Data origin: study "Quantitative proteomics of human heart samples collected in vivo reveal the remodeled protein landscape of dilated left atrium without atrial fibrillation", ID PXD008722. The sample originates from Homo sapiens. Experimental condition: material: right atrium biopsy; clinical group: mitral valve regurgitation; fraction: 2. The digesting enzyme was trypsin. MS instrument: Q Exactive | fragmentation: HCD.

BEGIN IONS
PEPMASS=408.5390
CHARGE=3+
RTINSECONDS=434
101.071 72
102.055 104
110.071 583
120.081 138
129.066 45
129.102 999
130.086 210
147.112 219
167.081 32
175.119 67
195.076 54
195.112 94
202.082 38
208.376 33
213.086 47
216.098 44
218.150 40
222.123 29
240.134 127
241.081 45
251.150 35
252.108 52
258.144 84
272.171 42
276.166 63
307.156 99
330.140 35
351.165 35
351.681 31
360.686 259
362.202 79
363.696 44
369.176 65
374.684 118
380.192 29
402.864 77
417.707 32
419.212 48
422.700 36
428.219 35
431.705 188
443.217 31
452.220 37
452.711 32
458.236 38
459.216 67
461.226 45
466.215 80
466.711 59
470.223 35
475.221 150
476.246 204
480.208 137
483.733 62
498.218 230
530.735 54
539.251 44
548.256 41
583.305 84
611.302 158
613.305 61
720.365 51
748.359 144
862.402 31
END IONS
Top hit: (pyro)-QEKELHNSQK
Confidence: 0.99
Modifications: cyclisation to pyroglutamate on the N-terminus
Elemental formula: C51H82N16O19
Error: +0.8 ppm
Matched intensity: 79%
Protein match: Sarcolemmal membrane-associated protein (SLMAP, Q14BN4)
Position in protein: 690-699
Taxon: Homo sapiens
Peak annotations: y1 = 147.11, y3 = 362.20, y4 = 476.25, y5 = 613.31, y5²⁺ = 307.16, y6²⁺ = 363.70, y7²⁺ = 428.22, b2 = 241.08, b3 = 369.18, b4 = 498.22, b5 = 611.30, b6 = 748.36, b6²⁺ = 374.68, b7 = 862.40, b7²⁺ = 431.71, b8²⁺ = 475.22, b9²⁺ = 539.25, y1-H2O = 129.10, y1-NH3 = 130.09, y2-NH3 = 258.14, y4-H2O = 458.24, y4-NH3 = 459.22, y7-H2O²⁺ = 419.21, b3-H2O = 351.17, b4-H2O = 480.21, b7-H2O²⁺ = 422.70, b8-H2O²⁺ = 466.22, b8-NH3²⁺ = 466.71, b9-NH3²⁺ = 530.74, a2 = 213.09, a4 = 470.22, a5 = 583.31, a6 = 720.37, parent-NH3³⁺ = 402.86, int. NS = 202.08, int. SQ = 216.10, int. LH = 251.15, int. HN = 252.11, int. NSQ = 330.14, int. ELH = 380.19, imm(Q) = 101.07, imm(E) = 102.06, imm(H) = 110.07